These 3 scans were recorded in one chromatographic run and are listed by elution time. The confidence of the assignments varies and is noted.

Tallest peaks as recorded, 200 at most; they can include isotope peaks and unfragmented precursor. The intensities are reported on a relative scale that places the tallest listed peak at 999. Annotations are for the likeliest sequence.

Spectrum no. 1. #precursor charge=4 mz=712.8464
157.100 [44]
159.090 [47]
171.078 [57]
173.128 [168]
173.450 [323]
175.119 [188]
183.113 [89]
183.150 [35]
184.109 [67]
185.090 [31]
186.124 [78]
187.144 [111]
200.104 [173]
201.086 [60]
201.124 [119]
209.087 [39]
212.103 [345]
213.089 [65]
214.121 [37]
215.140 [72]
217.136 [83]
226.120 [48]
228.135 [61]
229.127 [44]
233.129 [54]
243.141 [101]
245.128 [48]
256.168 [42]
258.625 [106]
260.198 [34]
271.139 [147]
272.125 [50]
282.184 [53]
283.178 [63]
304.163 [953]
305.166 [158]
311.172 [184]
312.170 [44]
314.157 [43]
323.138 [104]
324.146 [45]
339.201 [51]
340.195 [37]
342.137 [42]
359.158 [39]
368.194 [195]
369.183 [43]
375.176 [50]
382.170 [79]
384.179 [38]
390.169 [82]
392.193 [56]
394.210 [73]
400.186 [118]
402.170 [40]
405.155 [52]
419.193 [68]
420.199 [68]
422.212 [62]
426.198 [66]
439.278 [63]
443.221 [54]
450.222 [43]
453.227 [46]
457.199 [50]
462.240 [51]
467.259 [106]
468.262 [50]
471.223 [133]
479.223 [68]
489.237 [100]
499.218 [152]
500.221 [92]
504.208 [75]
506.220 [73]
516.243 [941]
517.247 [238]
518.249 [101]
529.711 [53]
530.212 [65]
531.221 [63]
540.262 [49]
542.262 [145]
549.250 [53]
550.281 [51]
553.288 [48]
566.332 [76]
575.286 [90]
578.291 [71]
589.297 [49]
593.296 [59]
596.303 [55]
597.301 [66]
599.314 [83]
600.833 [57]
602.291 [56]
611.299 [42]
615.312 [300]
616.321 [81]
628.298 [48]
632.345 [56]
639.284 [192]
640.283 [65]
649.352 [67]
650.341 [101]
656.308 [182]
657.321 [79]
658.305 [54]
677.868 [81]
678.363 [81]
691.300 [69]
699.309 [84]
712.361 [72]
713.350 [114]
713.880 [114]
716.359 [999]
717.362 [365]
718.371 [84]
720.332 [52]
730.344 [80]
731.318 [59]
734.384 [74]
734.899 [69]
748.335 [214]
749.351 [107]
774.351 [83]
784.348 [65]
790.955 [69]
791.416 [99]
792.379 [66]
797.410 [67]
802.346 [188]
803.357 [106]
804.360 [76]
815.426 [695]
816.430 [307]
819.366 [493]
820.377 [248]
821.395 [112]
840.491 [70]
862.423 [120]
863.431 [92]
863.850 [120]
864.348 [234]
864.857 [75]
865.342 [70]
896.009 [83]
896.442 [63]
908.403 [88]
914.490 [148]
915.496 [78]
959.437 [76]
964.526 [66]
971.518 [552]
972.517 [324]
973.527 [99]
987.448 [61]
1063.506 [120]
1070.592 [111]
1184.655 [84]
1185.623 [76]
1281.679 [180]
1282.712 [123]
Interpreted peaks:
- 175.12: y1
- 304.16: y2
- 419.19: y3
- 516.24: y4
- 258.63: y4^2
- 615.31: y5
- 716.36: y6
- 815.43: y7
- 914.49: y8
- 971.52: y9
- 1070.59: y10
- 1281.68: y12
- 200.10: b3
- 271.14: b4
- 400.19: b5
- 471.22: b6
- 542.26: b7
- 656.31: b8
- 819.37: b9
- 1063.51: b11
- 402.17: y3-17
- 499.22: y4-17
- 597.30: y5-18
- 797.41: y7-18
- 632.35: y12-18^2
- 382.17: b5-18
- 639.28: b8-17
- 802.35: b9-17
- 173.13: int VT-28
- 183.11: int VT-18
- 184.11: int PN-28
- 186.12: int NV-28
- 187.14: int TI-28
- 201.09: int AE
- 201.12: int VT
- 212.10: int PN
- 213.09: int PD
- 214.12: int NV
- 215.14: int TI
- 217.14: int PF-28
- 245.13: int PF
- 256.17: int VGV
- 272.13: int AAE
- 311.17: int PNV
- 368.19: int PNVG
- 467.26: int PNVGV
- 566.33: int PNVGVV
- 748.34: int PFC[Carbamidomethyl]TIE
- 305.17: y2 iso1
- 468.26: int PNVGV iso1
- 500.22: y4-17 iso1
- 517.25: y4 iso1
- 518.25: y4 iso2
- 640.28: b8-17 iso1
- 717.36: y6 iso1
- 718.37: y6 iso2
- 803.36: b9-17 iso1
- 804.36: b9-17 iso2
- 816.43: y7 iso1
- 915.50: y8 iso1
- 972.52: y9 iso1
- 973.53: y9 iso2
Match: AGAAEAANYPFC[Carbamidomethyl]TIEPNVGVVTVPDER selected as M+1, probability 0.99
Formula: C124H191N33O42S; Theoretical neutral mass: 2846.3545 Da; Bonds covered: 19 of 26; Source protein: Ribosome-binding ATPase YchF (ychF, D5RB30)

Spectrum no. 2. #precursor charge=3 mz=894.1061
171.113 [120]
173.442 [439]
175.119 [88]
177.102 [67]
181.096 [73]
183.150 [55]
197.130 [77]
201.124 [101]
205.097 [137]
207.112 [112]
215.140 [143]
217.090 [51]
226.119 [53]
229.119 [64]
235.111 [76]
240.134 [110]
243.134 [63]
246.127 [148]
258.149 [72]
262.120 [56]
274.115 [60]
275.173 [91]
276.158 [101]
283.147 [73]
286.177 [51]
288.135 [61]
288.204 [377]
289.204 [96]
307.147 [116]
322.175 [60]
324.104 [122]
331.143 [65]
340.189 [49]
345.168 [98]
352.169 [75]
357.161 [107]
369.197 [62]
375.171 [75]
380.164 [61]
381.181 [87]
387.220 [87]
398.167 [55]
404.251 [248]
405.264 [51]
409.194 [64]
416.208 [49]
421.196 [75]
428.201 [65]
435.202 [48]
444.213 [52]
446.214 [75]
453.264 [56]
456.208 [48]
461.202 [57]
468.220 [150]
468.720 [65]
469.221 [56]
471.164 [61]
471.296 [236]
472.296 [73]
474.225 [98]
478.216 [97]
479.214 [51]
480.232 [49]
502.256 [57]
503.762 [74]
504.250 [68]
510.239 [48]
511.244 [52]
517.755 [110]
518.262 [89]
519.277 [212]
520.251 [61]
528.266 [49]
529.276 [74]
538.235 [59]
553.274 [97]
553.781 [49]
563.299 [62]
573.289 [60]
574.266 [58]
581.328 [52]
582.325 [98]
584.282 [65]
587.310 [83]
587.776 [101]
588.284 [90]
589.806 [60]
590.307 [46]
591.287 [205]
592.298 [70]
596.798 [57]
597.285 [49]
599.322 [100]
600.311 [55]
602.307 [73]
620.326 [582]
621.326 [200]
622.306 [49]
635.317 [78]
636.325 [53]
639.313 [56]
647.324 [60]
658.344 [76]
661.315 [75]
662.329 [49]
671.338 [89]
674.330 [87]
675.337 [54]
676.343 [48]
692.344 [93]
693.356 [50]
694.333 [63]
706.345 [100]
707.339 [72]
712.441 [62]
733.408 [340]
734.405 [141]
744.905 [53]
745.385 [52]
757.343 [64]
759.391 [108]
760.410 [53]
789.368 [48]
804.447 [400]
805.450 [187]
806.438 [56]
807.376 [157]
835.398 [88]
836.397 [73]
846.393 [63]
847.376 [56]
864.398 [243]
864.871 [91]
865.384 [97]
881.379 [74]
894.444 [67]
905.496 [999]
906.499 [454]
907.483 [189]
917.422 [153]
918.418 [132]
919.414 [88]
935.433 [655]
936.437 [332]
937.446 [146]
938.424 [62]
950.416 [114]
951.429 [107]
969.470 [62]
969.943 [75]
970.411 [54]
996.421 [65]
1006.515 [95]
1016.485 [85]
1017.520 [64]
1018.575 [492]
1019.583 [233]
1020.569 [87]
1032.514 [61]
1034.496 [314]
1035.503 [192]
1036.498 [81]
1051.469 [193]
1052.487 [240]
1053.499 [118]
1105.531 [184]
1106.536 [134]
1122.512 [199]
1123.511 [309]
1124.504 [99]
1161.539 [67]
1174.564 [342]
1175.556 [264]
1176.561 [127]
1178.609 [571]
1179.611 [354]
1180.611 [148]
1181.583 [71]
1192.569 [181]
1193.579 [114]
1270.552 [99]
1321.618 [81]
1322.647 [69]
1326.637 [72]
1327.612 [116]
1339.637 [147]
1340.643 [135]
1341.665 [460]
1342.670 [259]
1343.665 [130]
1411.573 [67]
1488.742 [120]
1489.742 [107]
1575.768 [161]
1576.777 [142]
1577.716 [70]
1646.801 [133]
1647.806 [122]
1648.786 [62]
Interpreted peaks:
- 276.16: y2
- 404.25: y3
- 519.28: y4
- 620.33: y5
- 733.41: y6
- 804.45: y7
- 905.50: y8
- 1018.58: y9
- 1178.61: y10
- 589.81: y10^2
- 1341.67: y11
- 671.34: y11^2
- 1488.74: y12
- 1575.77: y13
- 1646.80: y14
- 592.30: b4
- 807.38: b6
- 864.40: b7
- 935.43: b8
- 468.22: b8^2
- 1034.50: b9
- 517.76: b9^2
- 1105.53: b10
- 553.27: b10^2
- 1192.57: b11
- 596.80: b11^2
- 1339.64: b12
- 258.15: y2-18
- 387.22: y3-17
- 502.26: y4-17
- 602.31: y5-18
- 662.33: y11-18^2
- 461.20: b3-18
- 288.14: b4-17^2
- 789.37: b6-18
- 846.39: b7-18
- 847.38: b7-17
- 917.42: b8-18
- 1016.49: b9-18
- 1174.56: b11-18
- 587.78: b11-18^2
- 1321.62: b12-18
- 661.32: b12-18^2
- 1006.52: a9
- 171.11: int AV
- 215.14: int IT
- 286.18: int ITA
- 357.16: int C[Carbamidomethyl]IT-18
- 375.17: int C[Carbamidomethyl]IT
- 398.17: int SFY
- 538.24: int YC[Carbamidomethyl]IT
- 468.72: b8^2 iso1
- 469.22: b8^2 iso2
- 553.78: b10^2 iso1
- 590.31: y10^2 iso1
- 621.33: y5 iso1
- 734.41: y6 iso1
- 805.45: y7 iso1
- 906.50: y8 iso1
- 918.42: b8-18 iso1
- 919.41: b8-18 iso2
- 936.44: b8 iso1
- 937.45: b8 iso2
- 1019.58: y9 iso1
- 1035.50: b9 iso1
- 1036.50: b9 iso2
- 1106.54: b10 iso1
- 1179.61: y10 iso1
- 1180.61: y10 iso2
- 1193.58: b11 iso1
- 1340.64: b12 iso1
- 1342.67: y11 iso1
- 1343.67: y11 iso2
- 1489.74: y12 iso1
- 1576.78: y13 iso1
- 1647.81: y14 iso1
Match: [Carbamyl]-KC[Carbamidomethyl]FITNGAVASFYC[Carbamidomethyl]ITAITDKEK, probability 0.75

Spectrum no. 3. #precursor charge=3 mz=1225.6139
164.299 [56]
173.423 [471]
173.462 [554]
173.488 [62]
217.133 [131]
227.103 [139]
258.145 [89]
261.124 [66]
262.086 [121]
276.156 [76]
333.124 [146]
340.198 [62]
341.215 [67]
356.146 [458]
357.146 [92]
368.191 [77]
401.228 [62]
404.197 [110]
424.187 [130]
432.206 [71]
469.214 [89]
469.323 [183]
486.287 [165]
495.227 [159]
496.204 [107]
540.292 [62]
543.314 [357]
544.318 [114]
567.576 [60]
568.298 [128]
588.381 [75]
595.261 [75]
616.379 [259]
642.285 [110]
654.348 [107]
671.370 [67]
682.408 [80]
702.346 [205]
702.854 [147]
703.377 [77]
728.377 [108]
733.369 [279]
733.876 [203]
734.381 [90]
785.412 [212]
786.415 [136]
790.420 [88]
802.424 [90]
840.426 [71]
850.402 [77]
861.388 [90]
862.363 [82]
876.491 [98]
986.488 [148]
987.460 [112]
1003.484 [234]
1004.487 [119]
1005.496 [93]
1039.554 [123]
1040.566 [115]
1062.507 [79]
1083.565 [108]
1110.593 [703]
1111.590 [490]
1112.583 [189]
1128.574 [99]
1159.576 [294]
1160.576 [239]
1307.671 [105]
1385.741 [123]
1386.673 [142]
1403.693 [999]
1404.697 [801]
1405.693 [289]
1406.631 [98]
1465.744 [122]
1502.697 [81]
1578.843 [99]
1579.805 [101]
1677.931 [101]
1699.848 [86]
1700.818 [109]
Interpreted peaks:
- 276.16: y2
- 486.29: y4
- 543.31: y5
- 671.37: y6
- 728.38: y7
- 785.41: y8
- 1003.48: y9
- 1159.58: y11
- 1403.69: y13
- 702.35: y13^2
- 616.38: b6
- 876.49: b8
- 1039.55: b9
- 1110.59: b10
- 1465.74: b13
- 733.37: b13^2
- 1578.84: b14
- 258.15: y2-18
- 654.35: y6-17
- 1386.67: y13-17
- 1699.85: y17-64
- 588.38: a6
- 227.10: int PE
- 261.12: int PY
- 262.09: int GGM[Oxidation]
- 333.12: int AGGM[Oxidation]
- 341.22: int AVGI
- 356.15: int PEE
- 424.19: int PYY
- 568.30: int PEEIV
- 357.15: int PEE iso1
- 544.32: y5 iso1
- 702.85: y13^2 iso1
- 733.88: b13^2 iso1
- 734.38: b13^2 iso2
- 786.42: y8 iso1
- 1004.49: y9 iso1
- 1005.50: y9 iso2
- 1040.57: b9 iso1
- 1111.59: b10 iso1
- 1160.58: y11 iso1
- 1404.70: y13 iso1
- 1405.69: y13 iso2
Match: KAVGIFPYYAPEEIVYAGGM[Oxidation]VPFGVW[Dioxidation]GGQGPIEK, probability 0.40

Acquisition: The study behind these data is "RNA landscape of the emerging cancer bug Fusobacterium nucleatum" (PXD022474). Biological source: Fusobacterium nucleatum subsp. nucleatum ATCC 23726. Recorded for this sample: strain: ATCC 23726. Protease used: trypsin. Spectra from Orbitrap Fusion, fragmentation method HCD.